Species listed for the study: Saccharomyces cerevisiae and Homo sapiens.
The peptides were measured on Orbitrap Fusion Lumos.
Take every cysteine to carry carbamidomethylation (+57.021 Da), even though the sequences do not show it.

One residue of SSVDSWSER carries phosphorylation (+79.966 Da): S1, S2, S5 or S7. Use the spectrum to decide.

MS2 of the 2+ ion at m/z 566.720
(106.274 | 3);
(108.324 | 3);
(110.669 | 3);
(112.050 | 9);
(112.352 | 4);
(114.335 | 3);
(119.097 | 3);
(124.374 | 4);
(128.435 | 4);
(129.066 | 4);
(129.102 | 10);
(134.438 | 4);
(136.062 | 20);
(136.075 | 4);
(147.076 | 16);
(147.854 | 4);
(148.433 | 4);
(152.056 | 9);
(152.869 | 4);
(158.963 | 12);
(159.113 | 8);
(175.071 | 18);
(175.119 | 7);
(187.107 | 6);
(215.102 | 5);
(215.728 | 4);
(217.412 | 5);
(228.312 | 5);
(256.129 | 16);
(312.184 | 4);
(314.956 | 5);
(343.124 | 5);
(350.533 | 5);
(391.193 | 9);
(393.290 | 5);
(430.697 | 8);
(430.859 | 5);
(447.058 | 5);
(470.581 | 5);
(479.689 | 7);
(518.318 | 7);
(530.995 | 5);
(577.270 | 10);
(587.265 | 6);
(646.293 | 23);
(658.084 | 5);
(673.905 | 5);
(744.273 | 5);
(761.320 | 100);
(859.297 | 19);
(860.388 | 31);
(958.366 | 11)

The residue carrying it is S5: SSVDS[Phospho]WSER. It is S5, and not S7, that fits y3 at 391.193 and y4 at 577.270. S5, not S2, is consistent with b2 at 175.071, y6 at 859.297 and y7 at 958.366. The ion evidence from b2 at 175.071, y6 at 859.297 and y7 at 958.366 matches a modified S5 and not a modification on S1.

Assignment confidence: secure, 99%
Ion assignments: y6-H3PO4 = 761.320, y7-H3PO4 = 860.388, y5-H3PO4 = 646.293, y6 = 859.297, b2 = 175.071, a2 = 147.076, b3-H2O = 256.129, y7 = 958.366, y4 = 577.270, y3 = 391.193, internal SV-CO = 159.113, y7-H3PO4 2+ = 430.697, y1 = 175.119, y7 2+ = 479.689, internal SV = 187.107, y5 = 744.273, internal VD = 215.102